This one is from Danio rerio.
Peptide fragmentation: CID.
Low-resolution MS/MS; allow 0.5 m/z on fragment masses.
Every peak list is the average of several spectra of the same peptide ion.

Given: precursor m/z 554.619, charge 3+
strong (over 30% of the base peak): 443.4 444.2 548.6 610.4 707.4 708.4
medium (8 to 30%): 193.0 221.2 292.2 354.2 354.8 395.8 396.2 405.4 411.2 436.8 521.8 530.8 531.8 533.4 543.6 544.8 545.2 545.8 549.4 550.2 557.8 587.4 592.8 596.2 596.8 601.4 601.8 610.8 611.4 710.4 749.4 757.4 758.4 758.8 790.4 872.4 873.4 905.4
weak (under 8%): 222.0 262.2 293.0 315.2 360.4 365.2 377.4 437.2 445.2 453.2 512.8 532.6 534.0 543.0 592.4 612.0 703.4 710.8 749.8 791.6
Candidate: LEKGESIDSM[Oxidation]IPAQK
Match confidence: 90%
Calculated monoisotopic mass: 1660.8342 Da | Intensity explained: 43% | Cleavages seen: 6 of 14
Fragment assignments: y4 at 443.4, y6 at 703.4, y7 at 790.4, y7 2+ at 395.8, y8 at 905.4, y8 2+ at 453.2, y13 2+ at 710.4, b7 at 757.4, b8 at 872.4, b8 2+ at 436.8, b11 2+ at 610.4, b14 2+ at 758.4, b3-NH3 at 354.2, b4-NH3 at 411.2, b11-H2O 2+ at 601.4, b14-H2O 2+ at 749.4, p-H2O 3+ at 548.6, y4 13C at 444.2